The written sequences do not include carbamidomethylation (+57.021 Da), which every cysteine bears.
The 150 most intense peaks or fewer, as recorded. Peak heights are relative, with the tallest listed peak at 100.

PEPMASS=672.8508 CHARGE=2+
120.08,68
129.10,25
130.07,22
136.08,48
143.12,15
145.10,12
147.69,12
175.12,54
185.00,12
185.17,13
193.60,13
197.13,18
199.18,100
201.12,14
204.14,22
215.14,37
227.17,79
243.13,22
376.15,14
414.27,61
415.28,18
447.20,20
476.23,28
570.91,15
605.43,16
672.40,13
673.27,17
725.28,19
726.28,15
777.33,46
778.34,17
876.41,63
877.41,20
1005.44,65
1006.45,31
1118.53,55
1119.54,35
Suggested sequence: LLIEVWDWDR
How sure: 0.95
Chemical formula: C64H93N15O17
Share of listed intensity explained: 46%
Order taken from the database: E4-V5, W6-D7, W8-D9
Fragment annotation: 175.12 y1, 199.18 a2, 215.14 int. IE-CO, 227.17 b2, 243.13 int. IE, 476.23 y3, 777.33 y5, 778.34 y5 iso1, 1005.44 y7, 1006.45 y7 iso1, 1118.53 y8

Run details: The digestion used trypsin. Measurements were performed with Q Exactive HF as the instrument.